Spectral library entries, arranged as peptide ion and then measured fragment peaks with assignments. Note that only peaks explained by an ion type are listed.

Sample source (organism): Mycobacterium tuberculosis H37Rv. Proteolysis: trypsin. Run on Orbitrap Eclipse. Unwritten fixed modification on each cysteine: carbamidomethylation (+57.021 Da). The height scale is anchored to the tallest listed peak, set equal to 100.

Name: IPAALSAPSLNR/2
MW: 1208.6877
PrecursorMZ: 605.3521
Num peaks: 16
175.119 35 y1+
183.149 12 a2+
211.144 10 b2+
240.135 49 internal PAA
282.182 13 b3+
325.224 22 a4+
353.219 39 b4+
456.256 9 y9-NH3++
548.810 25 y11++
569.308 8 y5-NH3+
586.331 53 y5+
657.368 27 y6+
744.401 100 y7+
857.483 50 y8+
928.521 51 y9+
999.557 58 y10+
Confidence: confident

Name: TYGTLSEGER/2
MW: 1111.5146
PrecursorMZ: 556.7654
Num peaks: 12
136.075 15 immonium Y
158.092 8 y1-NH3+
175.119 34 y1+
237.123 90 a2+
265.118 13 b2+
322.143 5 b3+
361.185 6 y3+
577.259 23 y5+
690.340 13 y6+
791.386 12 y7+
830.404 9 y8-H2O+
848.412 100 y8+
Confidence: confident

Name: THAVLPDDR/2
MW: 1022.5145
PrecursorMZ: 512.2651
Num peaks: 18
110.071 13 immonium H
175.119 24 y1+
209.102 4 internal HA
211.118 11 a2+
211.144 3 internal LP
221.104 5 b2-H2O+
239.114 62 b2+
290.146 46 y2+
292.139 4 b3-H2O+
310.151 31 b3+
409.220 7 b4+
461.740 14 y8++
485.199 13 y4-NH3+
502.226 19 y4+
522.309 5 b5+
615.312 24 y5+
714.378 38 y6+
785.416 100 y7+
Confidence: confident

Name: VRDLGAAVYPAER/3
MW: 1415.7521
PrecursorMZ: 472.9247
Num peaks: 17
136.075 91 immonium Y
158.092 6 y1-NH3+
175.119 40 y1+
201.087 7 internal AE
236.629 34 y4++
358.173 7 y3-NH3+
375.199 26 y3+
455.226 13 y4-NH3+
541.310 8 b5+
584.353 16 a6+
612.347 41 b6+
635.316 60 y5+
655.391 41 a7+
683.385 100 b7+
734.385 13 y6+
754.458 60 a8+
782.453 54 b8+
Confidence: confident

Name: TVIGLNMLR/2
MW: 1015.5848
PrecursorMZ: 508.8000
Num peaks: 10
173.129 77 a2+
175.119 11 y1+
201.124 28 b2+
288.204 9 y2+
500.289 5 precursor-NH3++
533.288 13 y4+
646.371 11 y5+
686.363 4 y6-NH3+
703.392 78 y6+
816.475 100 y7+
Confidence: confident